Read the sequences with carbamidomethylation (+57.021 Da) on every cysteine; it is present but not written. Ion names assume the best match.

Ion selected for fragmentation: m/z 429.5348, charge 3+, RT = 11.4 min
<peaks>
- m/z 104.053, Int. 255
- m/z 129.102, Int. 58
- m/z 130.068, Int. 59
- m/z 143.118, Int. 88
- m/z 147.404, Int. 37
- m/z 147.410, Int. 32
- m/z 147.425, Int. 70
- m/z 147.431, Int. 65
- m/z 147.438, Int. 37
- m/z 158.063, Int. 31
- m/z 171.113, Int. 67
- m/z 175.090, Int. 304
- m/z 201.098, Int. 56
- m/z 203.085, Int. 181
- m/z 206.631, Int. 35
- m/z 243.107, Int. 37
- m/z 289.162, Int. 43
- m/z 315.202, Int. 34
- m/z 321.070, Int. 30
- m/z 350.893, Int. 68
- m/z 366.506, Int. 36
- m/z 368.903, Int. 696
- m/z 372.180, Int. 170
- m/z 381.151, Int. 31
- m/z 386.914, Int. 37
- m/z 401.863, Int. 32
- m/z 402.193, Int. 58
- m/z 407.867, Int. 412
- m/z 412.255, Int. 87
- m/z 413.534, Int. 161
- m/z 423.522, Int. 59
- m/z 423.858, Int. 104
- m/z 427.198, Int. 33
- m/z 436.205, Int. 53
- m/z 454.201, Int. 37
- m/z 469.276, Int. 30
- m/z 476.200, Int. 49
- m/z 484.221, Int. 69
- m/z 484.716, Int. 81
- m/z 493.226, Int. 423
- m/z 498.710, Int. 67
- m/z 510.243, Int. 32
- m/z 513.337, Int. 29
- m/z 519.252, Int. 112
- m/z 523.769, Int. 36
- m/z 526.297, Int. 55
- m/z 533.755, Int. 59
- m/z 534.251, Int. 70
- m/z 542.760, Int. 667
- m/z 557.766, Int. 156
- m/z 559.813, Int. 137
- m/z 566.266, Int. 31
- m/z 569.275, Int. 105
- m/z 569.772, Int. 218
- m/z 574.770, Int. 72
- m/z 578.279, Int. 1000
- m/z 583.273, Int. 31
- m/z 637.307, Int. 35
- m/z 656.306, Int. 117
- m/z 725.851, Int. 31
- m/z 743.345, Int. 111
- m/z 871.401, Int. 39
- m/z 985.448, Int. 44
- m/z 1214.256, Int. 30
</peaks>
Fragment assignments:
- 289.162: y2 +NR
- 519.252: y4 +TE
- 656.306: y5 +H
- 743.345: y6 +S
- 372.180: y6 2+
- 871.401: y7 +Q
- 436.205: y7 2+
- 985.448: y8 +N
- 493.226: y8 2+
- 542.760: y9 2+ +V
- 578.279: y10 2+ +A
- 203.085: b2 +MA
- 427.198: y7-H2O 2+
- 484.221: y8-H2O 2+
- 484.716: y8-NH3 2+
- 533.755: y9-H2O 2+
- 534.251: y9-NH3 2+
- 569.275: y10-H2O 2+
- 175.090: a2
- 423.858: parent-NH3 3+
- 143.118: internal AV-CO
- 171.113: internal AV
- 243.107: internal NQ
- 104.053: imm(M)
Sequences that fit:
#1 MAVNQSHTENR | very strong
Modifications: none; Intensity explained: 56%; Cleavages seen: 8 of 10; Observed mass: 1285.583 Da

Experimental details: Recorded for this sample: run type: standard. MS/MS fragmentation: HCD. Sample: chemically synthesised peptides.